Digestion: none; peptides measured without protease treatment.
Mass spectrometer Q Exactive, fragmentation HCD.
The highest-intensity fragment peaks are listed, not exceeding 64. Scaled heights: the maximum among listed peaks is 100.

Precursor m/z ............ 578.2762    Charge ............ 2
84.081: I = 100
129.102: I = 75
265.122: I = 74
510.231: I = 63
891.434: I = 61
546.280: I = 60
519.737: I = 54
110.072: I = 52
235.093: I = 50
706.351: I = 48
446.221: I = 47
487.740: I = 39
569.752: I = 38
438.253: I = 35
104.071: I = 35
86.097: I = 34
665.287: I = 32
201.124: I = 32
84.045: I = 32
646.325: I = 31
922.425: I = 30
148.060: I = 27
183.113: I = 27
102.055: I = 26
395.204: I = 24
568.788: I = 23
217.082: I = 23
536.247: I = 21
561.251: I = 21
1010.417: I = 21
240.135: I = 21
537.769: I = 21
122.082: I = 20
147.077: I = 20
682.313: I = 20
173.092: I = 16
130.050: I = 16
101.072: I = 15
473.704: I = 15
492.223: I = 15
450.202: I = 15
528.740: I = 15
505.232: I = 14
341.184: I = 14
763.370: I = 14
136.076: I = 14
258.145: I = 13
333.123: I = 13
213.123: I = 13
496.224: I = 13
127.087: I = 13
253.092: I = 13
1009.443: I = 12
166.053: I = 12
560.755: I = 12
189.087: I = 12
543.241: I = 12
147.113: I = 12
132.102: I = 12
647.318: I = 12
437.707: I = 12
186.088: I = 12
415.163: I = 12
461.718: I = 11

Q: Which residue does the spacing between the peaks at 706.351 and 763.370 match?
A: The residue matching the gap of 57.019 is glycine (G), residue mass 57.021.

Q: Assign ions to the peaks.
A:
84.045 Imm-E-H2O
84.081 Imm-K-NH3
101.072 Imm-Q
102.055 Imm-E
110.072 Imm-H
201.124 y2-CH4SO
240.135 b2-H2O
258.145 b2
265.122 y2
333.123 GQM[Oxidation] internal
395.204 b3
437.707 b8-NH3²⁺
446.221 b8²⁺
450.202 y4
492.223 b4-H2O
510.231 b4
519.737 b9²⁺
546.280 prec-CH4SO²⁺
646.325 y6
706.351 b6
763.370 b7
891.434 b8
1009.443 y9-H2O
1010.417 y9-NH3

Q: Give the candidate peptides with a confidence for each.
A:
1. KEHDPVGQM[Oxidation]V - 99%

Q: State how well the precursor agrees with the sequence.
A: By calculation the m/z is 578.2768, which means an error of -1.0 ppm.

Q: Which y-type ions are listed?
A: y2, y4 and y6.

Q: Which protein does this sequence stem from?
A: Exportin-2 (CSE1L, P55060), residues 912 to 921.